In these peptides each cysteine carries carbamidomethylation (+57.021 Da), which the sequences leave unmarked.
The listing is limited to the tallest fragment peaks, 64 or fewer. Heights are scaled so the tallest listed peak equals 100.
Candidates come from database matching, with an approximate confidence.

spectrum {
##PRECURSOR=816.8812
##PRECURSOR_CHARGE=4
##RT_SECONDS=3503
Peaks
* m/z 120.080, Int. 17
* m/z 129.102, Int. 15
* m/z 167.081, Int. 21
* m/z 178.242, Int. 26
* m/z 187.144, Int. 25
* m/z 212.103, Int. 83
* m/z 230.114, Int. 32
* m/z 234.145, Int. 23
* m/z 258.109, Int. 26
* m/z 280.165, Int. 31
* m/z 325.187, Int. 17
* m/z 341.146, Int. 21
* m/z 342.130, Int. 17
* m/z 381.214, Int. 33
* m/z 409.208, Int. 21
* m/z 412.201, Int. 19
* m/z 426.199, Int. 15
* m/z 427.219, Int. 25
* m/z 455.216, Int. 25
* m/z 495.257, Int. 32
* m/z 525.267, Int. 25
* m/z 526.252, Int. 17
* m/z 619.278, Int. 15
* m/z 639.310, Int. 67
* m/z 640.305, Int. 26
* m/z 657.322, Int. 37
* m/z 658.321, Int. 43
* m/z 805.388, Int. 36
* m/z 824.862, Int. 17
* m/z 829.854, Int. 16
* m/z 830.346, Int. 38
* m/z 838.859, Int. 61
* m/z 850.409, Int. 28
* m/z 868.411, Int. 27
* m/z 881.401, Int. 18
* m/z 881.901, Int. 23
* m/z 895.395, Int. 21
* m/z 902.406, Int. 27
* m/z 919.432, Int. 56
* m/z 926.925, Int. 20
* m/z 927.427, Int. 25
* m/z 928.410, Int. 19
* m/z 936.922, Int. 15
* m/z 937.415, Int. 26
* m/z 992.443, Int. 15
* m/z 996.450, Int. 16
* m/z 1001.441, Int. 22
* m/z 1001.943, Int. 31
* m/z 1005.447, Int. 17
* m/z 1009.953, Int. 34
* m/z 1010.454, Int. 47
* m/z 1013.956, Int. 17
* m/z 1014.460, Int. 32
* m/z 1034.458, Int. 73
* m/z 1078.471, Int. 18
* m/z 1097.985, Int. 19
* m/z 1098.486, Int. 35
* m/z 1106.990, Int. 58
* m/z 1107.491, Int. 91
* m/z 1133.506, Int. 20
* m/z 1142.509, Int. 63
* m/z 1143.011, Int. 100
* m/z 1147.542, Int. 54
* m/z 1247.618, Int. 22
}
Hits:
#1 QETIANPNIAGESSPELTQVIDNFYNFSK with a calcium ion in place of two protons (+37.947 Da) (unlocalised), probability 90%
Precursor neutral mass: 3263.496 Da
Annotation:
120.080,immonium F
129.102,y1-H2O
212.103,NP internal
230.114,a2
234.145,y2
258.109,b2
325.187,PNI internal
341.146,b3-H2O
342.130,b3-NH3
381.214,y3
455.216,b4-NH3
495.257,y4
525.267,b5-H2O
526.252,b5-NH3
639.310,b6-H2O
657.322,b6
658.321,y5
805.388,y6
850.409,b8-H2O
868.411,b8
902.406,y7-NH3
919.432,y7
926.925,y15^2+
927.427,y15^2+ M+1
1005.447,y17-NH3^2+
1013.956,y17^2+
1014.460,y17^2+ M+1
1034.458,y8
1078.471,y18^2+
1097.985,y19-H2O^2+
1098.486,y19-NH3^2+
1106.990,y19^2+
1107.491,y19^2+ M+1
1133.506,y20-H2O^2+
1142.509,y20^2+
1143.011,y20^2+ M+1
1147.542,y9

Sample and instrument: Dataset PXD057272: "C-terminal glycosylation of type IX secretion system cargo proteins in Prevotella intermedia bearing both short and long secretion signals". The origin of the sample is Prevotella intermedia ATCC 25611 = DSM 20706. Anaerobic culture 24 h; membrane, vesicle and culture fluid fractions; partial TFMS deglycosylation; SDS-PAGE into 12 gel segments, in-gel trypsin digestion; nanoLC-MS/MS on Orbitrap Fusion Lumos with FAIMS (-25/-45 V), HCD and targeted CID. Recorded for this sample: strain: ATCC 25611; medium: brain-heart infusion and tryptic soy broth with hemin, vitamin K and cysteine; time: 24 h growth. Proteolysis: trypsin. The instrument in this experiment was Orbitrap Fusion Lumos.